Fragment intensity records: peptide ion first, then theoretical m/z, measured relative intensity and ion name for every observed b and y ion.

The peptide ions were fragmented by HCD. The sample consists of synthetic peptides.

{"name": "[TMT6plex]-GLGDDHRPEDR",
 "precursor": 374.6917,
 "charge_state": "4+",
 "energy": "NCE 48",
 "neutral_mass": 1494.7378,
 "msms": [[175.119,49.0,"y1"],[258.624,2.0,"y4++"],[270.472,2.0,"y6+++"],[287.192,100.0,"b1"],[290.146,22.0,"y2"],[336.675,5.0,"y5++"],[400.276,14.0,"b2"],[405.204,6.0,"y6++"],[419.188,5.0,"y3"],[457.297,7.0,"b3"],[516.241,25.0,"y4"],[572.324,4.0,"b4"]]}

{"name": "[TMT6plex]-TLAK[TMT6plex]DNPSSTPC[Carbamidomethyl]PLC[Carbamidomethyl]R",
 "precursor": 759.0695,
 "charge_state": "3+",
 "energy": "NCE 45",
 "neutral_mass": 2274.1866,
 "msms": [[175.119,100.0,"y1"],[331.218,76.0,"b1"],[335.150,13.0,"y2"],[436.802,12.0,"b4++"],[444.302,53.0,"b2"],[448.234,5.0,"y3"],[494.316,82.0,"b5++"],[515.339,33.0,"b3"],[545.286,46.0,"y4"],[551.337,59.0,"b6++"],[599.863,9.0,"b7++"],[643.379,20.0,"b8++"],[686.895,13.0,"b9++"],[705.317,9.0,"y5"],[737.419,4.0,"b10++"],[802.370,50.0,"y6"],[903.418,7.0,"y7"],[987.624,9.0,"b5"],[990.450,15.0,"y8"],[1077.482,16.0,"y9"],[1101.667,7.0,"b6"],[1174.534,36.0,"y10"],[1288.577,31.0,"y11"],[1403.604,4.0,"y12"]]}

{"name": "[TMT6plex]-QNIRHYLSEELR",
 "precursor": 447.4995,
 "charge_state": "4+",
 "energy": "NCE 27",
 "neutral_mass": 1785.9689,
 "msms": [[175.119,7.0,"y1"],[288.203,15.0,"y2"],[293.510,4.0,"b5+++"],[317.164,3.0,"y5++"],[347.865,11.0,"b6+++"],[371.232,9.0,"b4++"],[373.706,1.0,"y6++"],[385.559,7.0,"b7+++"],[414.570,11.0,"b8+++"],[417.246,19.0,"y3"],[439.762,88.0,"b5++"],[457.584,3.0,"b9+++"],[472.272,1.0,"b2"],[500.598,2.0,"b10+++"],[521.293,100.0,"b6++"],[546.288,17.0,"y4"],[577.835,16.0,"b7++"],[601.817,1.0,"y9++"],[621.351,6.0,"b8++"],[633.320,62.0,"y5"],[685.873,3.0,"b9++"],[741.457,1.0,"b4"],[746.404,4.0,"y6"]]}

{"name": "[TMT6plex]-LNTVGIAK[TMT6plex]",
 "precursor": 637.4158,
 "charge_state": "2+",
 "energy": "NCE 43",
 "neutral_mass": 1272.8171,
 "msms": [[343.254,82.0,"b1"],[376.276,82.0,"y1"],[447.313,100.0,"y2"],[457.297,85.0,"b2"],[558.345,92.0,"b3"],[560.397,23.0,"y3"],[617.418,99.0,"y4"],[657.413,49.0,"b4"],[714.435,87.0,"b5"],[716.487,40.0,"y5"],[817.534,20.0,"y6"],[827.519,32.0,"b6"],[898.556,16.0,"b7"],[931.577,26.0,"y7"]]}

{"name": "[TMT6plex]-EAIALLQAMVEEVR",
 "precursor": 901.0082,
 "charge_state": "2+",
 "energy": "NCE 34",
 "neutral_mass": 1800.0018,
 "msms": [[175.119,71.0,"y1"],[274.187,40.0,"y2"],[359.213,80.0,"b1"],[403.230,25.0,"y3"],[430.250,91.0,"b2"],[532.273,9.0,"y4"],[543.334,90.0,"b3"],[614.371,100.0,"b4"],[631.341,10.0,"y5"],[727.455,94.0,"b5"],[762.381,15.0,"y6"],[833.419,30.0,"y7"],[840.539,58.0,"b6"],[961.477,39.0,"y8"],[968.598,24.0,"b7"],[1039.635,24.0,"b8"],[1074.561,36.0,"y9"],[1170.675,13.0,"b9"],[1187.645,37.0,"y10"],[1258.682,48.0,"y11"],[1371.766,15.0,"y12"],[1442.804,20.0,"y13"]]}